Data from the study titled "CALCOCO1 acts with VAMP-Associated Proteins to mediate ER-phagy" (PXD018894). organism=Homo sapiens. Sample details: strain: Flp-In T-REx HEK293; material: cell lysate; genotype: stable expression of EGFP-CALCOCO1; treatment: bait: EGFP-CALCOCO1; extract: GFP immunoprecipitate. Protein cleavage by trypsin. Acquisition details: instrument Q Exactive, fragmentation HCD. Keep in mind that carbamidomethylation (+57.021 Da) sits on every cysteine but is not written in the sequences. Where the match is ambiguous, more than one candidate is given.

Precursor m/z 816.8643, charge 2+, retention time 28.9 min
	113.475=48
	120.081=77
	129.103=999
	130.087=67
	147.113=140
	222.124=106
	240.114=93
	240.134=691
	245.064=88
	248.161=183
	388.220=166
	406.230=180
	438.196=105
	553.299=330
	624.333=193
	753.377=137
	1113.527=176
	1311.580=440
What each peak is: y1 +K = 147.11 | y2 +T = 248.16 | y4 +GT = 406.23 | y5 +F = 553.30 | y6 +A = 624.33 | y7 +E = 753.38 | y10 +SCI = 1113.53 | y1-H2O = 129.10 | y1-NH3 = 130.09 | y4-H2O = 388.22 | b2-H2O = 240.13 | imm F = 120.08
Ranking:
1) EKM(ox)DSCIEAFGTTK (almost certain)
Elemental formula: C67H109N17O26S2 | Mass error: -1.9 ppm | Matched intensity: 79% | Backbone bonds with an ion: 7 of 13 | Source protein: DNA-directed RNA polymerase I subunit RPA49 (POLR1E, Q9GZS1) | Protein positions: 133-146 | Organism: Homo sapiens | Precursor neutral mass: 1631.714 Da